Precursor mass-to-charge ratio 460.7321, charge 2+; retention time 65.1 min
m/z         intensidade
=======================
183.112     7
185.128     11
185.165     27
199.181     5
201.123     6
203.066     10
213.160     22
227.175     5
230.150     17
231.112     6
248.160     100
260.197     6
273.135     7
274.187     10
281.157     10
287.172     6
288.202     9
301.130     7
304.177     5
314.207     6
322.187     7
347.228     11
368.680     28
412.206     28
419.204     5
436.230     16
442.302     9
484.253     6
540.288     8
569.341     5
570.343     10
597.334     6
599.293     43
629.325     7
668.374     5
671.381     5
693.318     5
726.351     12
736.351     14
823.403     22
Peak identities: {"274.19": "y2", "540.29": "y4", "726.35": "y6", "823.40": "y7", "412.21": "y7++"}
Matches:
1. PPGEHEVR [0.80]
2. another sequence or form [0.20]

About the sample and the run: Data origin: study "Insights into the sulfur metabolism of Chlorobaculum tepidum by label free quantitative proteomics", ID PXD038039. The sample analysed here came from Chlorobaculum tepidum TLS. Conditions of this sample: material: whole cell lysate; time: 40 hours post incubation. Protease: trypsin. Dissociation method: HCD.